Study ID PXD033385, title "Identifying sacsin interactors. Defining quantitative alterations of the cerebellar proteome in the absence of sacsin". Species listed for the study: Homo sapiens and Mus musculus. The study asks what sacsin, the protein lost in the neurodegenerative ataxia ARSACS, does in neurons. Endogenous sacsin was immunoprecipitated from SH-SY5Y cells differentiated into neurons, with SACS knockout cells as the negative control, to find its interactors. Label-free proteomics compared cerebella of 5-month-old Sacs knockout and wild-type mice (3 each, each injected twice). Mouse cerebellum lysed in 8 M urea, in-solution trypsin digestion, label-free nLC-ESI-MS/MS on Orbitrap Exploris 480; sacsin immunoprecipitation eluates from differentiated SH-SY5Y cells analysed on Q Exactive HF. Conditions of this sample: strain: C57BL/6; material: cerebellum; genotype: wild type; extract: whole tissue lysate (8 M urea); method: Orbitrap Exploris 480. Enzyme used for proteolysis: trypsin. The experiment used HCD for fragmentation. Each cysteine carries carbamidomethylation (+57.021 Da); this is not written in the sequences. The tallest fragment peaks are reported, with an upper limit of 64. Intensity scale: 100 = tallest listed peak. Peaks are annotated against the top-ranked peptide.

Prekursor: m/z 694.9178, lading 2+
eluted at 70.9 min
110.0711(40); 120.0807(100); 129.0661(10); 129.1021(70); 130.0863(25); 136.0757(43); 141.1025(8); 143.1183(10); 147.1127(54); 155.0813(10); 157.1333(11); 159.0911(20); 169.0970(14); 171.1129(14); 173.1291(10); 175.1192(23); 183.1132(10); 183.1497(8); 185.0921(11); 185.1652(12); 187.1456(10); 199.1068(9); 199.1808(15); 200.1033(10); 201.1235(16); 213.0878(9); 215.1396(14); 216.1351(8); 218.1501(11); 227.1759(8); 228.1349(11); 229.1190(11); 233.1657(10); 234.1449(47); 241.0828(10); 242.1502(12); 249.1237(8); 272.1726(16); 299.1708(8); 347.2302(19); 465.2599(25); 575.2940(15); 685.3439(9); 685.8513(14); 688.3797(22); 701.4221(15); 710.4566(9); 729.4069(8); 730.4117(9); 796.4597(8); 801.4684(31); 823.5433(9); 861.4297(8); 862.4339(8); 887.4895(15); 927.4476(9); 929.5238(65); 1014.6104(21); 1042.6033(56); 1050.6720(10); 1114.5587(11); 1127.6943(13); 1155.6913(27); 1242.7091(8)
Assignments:
| m/z | ion |
|---|---|
| 147.11 | y_1 |
| 234.14 | y_2 |
| 347.23 | y_3 |
| 575.29 | b_5 |
| 688.38 | b_6 |
| 801.47 | b_7 |
| 929.52 | b_8 |
| 465.26 | b_8 2+ |
| 1042.60 | b_9 |
| 1155.69 | b_10 |
| 1242.71 | b_11 |
| 129.10 | y_1-H2O |
| 130.09 | y_1-NH3 |
| 216.14 | y_2-H2O |
| 1014.61 | a_9 |
| 1127.69 | a_10 |
| 173.13 | internal IS-CO |
| 183.11 | internal IS-H2O |
| 199.18 | internal II-CO |
| 201.12 | internal IS |
| 227.18 | internal II |
| 229.12 | internal DI |
| 242.15 | internal IQ |
| 120.08 | imm F |
Rank 1: FRVGDIIQIISK
Assignment confidence: confident, 99%
Alternative assignments: none
Modified residues: none
Monoisotopic mass: 1387.8187 Da
Precursor mass error: +1.7 ppm
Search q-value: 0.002
Observed mass: 1387.821 Da